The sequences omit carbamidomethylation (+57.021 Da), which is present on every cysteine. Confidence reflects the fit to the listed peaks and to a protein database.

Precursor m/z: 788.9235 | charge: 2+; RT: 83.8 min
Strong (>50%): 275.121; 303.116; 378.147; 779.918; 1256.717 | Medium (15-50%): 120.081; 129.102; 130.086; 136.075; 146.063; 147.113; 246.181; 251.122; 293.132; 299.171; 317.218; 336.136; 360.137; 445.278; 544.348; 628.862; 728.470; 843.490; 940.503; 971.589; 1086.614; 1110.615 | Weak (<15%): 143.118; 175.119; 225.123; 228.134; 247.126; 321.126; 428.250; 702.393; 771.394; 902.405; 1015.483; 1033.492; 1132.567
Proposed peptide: (+42.01)-MFGIDKDAIVQAVK
Certainty: 0.80
Peak labels: 120.081 = F immonium, 129.102 = y_1-H2O, 130.086 = y_1-NH3, 146.063 = a_1, 147.113 = y_1, 228.134 = int. VQ, 246.181 = y_2, 293.132 = a_2, 299.171 = int. VQA, 303.116 = b_2-H2O, 317.218 = y_3, 321.126 = b_2, 360.137 = b_3-H2O, 378.147 = b_3, 428.250 = y_4-NH3, 445.278 = y_4, 544.348 = y_5, 628.862 = y_12++, 702.393 = y_13++, 728.470 = y_7, 779.918 = precursor-H2O++, 843.490 = y_8, 902.405 = b_8-H2O, 971.589 = y_9, 1015.483 = b_9-H2O, 1033.492 = b_9, 1086.614 = y_10, 1132.567 = b_10, 1256.717 = y_12

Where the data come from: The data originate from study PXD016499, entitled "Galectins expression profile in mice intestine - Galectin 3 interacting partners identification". The origin of the sample is Mus musculus. Sample conditions: strain: C57BL/6; material: jejunum enterocytes. enzyme=trypsin. Fragmentation technique: HCD.